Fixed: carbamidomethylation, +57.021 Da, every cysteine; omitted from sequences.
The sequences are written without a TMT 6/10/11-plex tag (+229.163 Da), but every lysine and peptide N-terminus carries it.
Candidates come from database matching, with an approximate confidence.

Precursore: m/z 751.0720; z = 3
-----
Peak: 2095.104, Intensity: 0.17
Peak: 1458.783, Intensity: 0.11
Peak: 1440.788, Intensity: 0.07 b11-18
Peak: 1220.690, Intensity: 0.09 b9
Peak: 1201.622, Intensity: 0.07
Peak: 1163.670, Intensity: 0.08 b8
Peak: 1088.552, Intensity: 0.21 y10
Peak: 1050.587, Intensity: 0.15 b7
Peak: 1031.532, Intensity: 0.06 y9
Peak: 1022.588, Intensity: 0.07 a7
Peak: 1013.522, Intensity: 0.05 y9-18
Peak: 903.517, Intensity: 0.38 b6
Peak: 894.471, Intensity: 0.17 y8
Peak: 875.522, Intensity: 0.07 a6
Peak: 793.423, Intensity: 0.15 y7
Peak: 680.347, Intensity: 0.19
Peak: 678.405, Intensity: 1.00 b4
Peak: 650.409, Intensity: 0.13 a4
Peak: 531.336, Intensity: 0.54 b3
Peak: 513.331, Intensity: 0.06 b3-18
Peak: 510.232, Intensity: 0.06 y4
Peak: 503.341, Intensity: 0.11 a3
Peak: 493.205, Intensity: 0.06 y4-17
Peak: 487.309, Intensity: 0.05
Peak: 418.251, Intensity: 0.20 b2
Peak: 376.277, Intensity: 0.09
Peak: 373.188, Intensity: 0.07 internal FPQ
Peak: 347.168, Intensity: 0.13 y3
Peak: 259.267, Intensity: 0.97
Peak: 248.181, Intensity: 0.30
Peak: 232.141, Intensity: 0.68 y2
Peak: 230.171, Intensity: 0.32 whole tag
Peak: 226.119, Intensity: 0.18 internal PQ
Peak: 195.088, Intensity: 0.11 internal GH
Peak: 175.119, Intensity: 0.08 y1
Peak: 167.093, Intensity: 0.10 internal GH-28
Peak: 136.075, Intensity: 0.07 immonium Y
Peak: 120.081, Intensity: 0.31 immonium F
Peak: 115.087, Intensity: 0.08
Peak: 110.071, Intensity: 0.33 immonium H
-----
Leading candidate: STIFPQFIGHTIAVYDGR
Probability correct: 99%
Formula: C102[13C]4H160N25[15N]O28; Calculated mass: 2250.2000 Da; Mass error: -2.6 ppm; Cleavages seen: 13 of 17; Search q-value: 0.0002; Measured neutral mass: 2250.194 Da; Order not shown by the fragments: S1-T2, P5-Q6, I12-V14

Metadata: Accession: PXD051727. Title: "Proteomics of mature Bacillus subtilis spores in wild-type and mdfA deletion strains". The sample material stems from Bacillus subtilis PY79. Experimental condition: strain: PY79; material: mature spores; extract: high pH reversed-phase peptide fraction; fraction: 7. Digestion enzyme: trypsin. MS used: Orbitrap Fusion.